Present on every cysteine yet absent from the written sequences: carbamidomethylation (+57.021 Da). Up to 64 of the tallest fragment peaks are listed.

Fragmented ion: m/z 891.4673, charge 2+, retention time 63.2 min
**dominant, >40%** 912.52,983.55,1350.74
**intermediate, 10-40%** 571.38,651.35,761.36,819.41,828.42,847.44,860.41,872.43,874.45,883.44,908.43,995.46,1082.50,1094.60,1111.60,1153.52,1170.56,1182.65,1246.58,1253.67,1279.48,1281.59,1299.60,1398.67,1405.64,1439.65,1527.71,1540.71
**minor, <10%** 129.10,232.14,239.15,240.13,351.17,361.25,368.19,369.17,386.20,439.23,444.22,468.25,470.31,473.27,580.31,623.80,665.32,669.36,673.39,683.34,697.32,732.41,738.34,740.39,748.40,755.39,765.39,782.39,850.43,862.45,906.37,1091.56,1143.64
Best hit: ALSCPAAQAPAASLGTAPK
P(correct): 0.90
Molecular formula: C76H128N22O25S | Calculated mass: 1780.9142 Da | Mass error: +3.3 ppm | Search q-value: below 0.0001 | Protein: Putative elongation factor Tu (TGRH88_006630, A0A7J6KD18) | Location: 35-53 | Protein's organism: Toxoplasma gondii | Measured neutral mass: 1780.920 Da
Explained peaks: y5 at 473.27, y7 at 673.39, y10 at 912.52, y11 at 983.55, y12 at 1111.60, y13 at 1182.65, y14 at 1253.67, y15 at 1350.74, y1-18 at 129.10, y12-17 at 1094.60, y18-17^2+ at 847.44, int(PAA) at 240.13, int(PAAQ) at 368.19, int(PAAQA) at 439.23

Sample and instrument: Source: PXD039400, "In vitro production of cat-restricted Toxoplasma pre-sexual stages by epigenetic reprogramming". Organisms in this study: Homo sapiens and Toxoplasma gondii RH. Experimental condition: strain: RH AP2XII-1 mAID / AP2XI-2 mAID; material: infected human foreskin fibroblast cells; genotype: AP2XII-1 and AP2XI-2 conditional double knockdown (auxin-inducible degron); treatment: indole-3-acetic acid (AP2 depletion); time: 48 h; medium: DMEM with 10% fetal bovine serum. The sample was digested using trypsin. Analysis was carried out on Q Exactive HF.